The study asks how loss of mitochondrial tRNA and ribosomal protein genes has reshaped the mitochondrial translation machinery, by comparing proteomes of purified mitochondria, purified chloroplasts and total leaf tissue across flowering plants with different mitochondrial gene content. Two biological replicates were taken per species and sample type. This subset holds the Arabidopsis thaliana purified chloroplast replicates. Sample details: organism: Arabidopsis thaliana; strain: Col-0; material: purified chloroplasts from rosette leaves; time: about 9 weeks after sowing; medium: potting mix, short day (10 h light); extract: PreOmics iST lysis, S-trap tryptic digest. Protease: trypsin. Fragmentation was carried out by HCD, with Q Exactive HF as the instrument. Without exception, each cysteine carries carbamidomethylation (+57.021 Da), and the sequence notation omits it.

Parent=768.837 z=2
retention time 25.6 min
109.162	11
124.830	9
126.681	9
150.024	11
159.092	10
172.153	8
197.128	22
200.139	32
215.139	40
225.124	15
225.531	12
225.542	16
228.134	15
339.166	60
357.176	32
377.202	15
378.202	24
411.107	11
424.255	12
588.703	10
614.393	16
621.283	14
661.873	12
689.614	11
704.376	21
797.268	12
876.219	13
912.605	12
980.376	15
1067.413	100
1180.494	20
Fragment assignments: y4 = 378.20; y6 = 621.28; y9 = 980.38; y10 = 1067.41; y11 = 1180.49; b3 = 357.18; b2-H2O = 225.12; b3-H2O = 339.17; a2 = 215.14; int. LN-CO = 200.14; int. LN = 228.13
Suggested sequence: ELNISDEDNEGSSK (highly likely)
Chemical formula: C60H97N17O30
Matched intensity: 59%
Backbone bonds with an ion: 5 of 13
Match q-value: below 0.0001
Observed mass: 1535.659 Da